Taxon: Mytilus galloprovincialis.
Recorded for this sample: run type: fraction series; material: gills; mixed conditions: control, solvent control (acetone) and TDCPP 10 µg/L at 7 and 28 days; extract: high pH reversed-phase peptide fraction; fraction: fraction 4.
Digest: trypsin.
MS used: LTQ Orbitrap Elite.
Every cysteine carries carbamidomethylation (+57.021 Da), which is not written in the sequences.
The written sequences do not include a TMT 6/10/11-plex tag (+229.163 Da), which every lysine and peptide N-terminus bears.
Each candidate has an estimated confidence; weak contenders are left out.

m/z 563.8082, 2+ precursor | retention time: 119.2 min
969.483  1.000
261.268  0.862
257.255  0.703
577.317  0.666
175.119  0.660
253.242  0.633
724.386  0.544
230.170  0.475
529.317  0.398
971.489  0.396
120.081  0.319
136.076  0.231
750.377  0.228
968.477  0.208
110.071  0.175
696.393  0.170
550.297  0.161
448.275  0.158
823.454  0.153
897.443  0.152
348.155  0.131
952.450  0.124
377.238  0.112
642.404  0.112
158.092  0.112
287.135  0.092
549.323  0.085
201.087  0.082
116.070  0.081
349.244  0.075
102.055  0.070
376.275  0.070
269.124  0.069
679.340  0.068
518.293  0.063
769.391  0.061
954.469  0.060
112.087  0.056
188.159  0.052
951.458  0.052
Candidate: FAEFVER (firm)
Precursor error: -0.3 ppm
Share of listed intensity explained: 44%
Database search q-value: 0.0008
Protein: RRM domain-containing protein (MGAL_10B020971, A0A8B6BZT7)
Organism: Mytilus galloprovincialis
Precursor neutral mass: 1125.602 Da
Order not fixed by the main ion series: none
Fragment matches:
102.055 → immonium E
112.087 → immonium R-NH3
120.081 → immonium F
158.092 → y(1)-NH3
175.119 → y(1)
230.170 → intact tag
287.135 → y(2)-NH3
348.155 → internal AEF
349.244 → a(1)
377.238 → b(1)
448.275 → b(2)
549.323 → a(3)
550.297 → y(4)
577.317 → b(3)
679.340 → y(5)
696.393 → a(4)
724.386 → b(4)
750.377 → y(6)
823.454 → b(5)